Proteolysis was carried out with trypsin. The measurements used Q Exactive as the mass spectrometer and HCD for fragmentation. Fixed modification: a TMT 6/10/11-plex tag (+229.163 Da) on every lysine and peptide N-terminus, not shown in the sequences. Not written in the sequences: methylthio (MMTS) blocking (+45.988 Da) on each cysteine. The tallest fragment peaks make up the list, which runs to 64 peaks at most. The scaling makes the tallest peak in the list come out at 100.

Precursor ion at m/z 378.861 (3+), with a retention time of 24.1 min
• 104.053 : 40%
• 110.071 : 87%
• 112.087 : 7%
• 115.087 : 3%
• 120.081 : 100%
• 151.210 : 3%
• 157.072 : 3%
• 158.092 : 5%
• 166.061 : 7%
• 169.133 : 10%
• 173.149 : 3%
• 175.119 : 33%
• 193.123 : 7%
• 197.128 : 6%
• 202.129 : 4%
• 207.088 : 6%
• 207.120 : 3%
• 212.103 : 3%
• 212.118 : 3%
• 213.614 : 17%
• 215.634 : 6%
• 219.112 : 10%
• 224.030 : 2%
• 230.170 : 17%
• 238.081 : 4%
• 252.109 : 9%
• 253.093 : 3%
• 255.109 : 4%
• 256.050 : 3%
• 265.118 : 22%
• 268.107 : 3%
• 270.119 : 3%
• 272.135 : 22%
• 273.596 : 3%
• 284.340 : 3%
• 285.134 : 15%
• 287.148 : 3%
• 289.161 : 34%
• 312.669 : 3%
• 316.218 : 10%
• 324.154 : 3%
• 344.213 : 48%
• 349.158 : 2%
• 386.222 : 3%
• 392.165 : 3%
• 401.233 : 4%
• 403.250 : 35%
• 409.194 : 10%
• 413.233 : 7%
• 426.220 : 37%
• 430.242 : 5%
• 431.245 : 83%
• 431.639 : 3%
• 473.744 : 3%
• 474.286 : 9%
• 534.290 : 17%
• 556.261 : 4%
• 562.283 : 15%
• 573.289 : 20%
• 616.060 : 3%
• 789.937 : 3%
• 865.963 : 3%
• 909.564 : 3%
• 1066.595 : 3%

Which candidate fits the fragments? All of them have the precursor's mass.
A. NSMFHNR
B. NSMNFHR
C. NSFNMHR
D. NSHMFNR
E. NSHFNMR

It is A, NSMFHNR. A count of matched b and y ions gives 9 for A, 6 for B, 3 for C, 4 for D and 3 for E.

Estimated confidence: 99%
Explained peaks: 104.053 imm(M) | 110.071 imm(H) | 112.087 imm(R-NH3) | 120.081 imm(F) | 158.092 y1-NH3 | 175.119 y1 | 213.614 y3++ | 230.170 cleaved tag | 252.109 int. HN | 272.135 y2-NH3 | 285.134 int. FH | 287.148 y4++ | 289.161 y2 | 316.218 a1 | 344.213 b1 | 403.250 a2 | 409.194 y3-NH3 | 413.233 b2-H2O | 426.220 y3 | 431.245 b2 | 534.290 a3 | 556.261 y4-NH3 | 562.283 b3 | 573.289 y4